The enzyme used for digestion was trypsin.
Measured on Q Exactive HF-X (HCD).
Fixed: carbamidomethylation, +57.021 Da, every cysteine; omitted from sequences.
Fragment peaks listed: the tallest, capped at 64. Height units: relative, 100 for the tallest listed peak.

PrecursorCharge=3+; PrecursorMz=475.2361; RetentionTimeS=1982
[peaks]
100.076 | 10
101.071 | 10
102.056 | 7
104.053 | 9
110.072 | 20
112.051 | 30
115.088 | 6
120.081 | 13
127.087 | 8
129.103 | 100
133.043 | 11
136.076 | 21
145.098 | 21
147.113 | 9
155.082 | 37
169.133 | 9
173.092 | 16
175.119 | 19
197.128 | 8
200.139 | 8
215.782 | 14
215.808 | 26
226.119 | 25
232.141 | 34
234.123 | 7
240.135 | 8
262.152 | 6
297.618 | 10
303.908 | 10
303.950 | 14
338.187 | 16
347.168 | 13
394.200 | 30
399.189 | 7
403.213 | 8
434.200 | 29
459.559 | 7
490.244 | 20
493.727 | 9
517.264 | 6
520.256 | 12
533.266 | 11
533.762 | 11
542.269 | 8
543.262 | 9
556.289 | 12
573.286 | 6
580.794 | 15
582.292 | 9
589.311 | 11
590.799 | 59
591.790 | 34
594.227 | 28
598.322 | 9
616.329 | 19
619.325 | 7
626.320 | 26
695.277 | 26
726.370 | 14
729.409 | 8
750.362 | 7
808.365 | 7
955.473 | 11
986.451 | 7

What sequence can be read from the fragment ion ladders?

The neutral mass of the precursor (m/z 475.2361, 3+) is 1422.686 Da.

y series | from C-terminus | start H2O + H+ (19.018):
y1 175.119: +156.101 = R
y2 232.141: +57.022 = G
y3 347.168: +115.027 = a mass that would fit D
y4 434.200: +87.032 = S
y5 594.227: +160.027 = C(+57.02)
y6 695.277: +101.050 = T
y7 808.365: +113.088 = L/I
Delta mass, final y ion to intact peptide (MH+): 615.33 = a gap, not read here

b ions, from the N-terminus, starting at a proton (1.007):
b2 200.139: +199.132 = a mass that would fit A + K
b 517.264: +317.125 = a mass that would fit M + W
b 616.329: +99.065 = V
b 729.409: +113.080 = L/I

Putting the steps together: <199.132><317.125>VLTCS<115.027>GR. This is not a full sequence. Any L could be I.

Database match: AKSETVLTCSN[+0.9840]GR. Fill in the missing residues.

Gap 199.132 -> AK (199.132)
Gap 317.125 -> SET (317.122)
Gap 115.027 -> N[+0.9840] (115.027)
The peptide's calculated mass is 1422.677 Da.

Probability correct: 98%
Fragment matches:
m/z 175.119: y1 +R
m/z 232.141: y2 +G
m/z 347.168: y3 +N[+0.9840]
m/z 434.200: y4 +S
m/z 594.227: y5 +C
m/z 297.618: y5^2+
m/z 695.277: y6 +T
m/z 808.365: y7 +L
m/z 200.139: b2 +AK
m/z 517.264: b5 +SET
m/z 616.329: b6 +V
m/z 729.409: b7 +L
m/z 399.189: b4-NH3
m/z 598.322: b6-H2O
m/z 102.056: immonium E
m/z 133.043: immonium C(cam)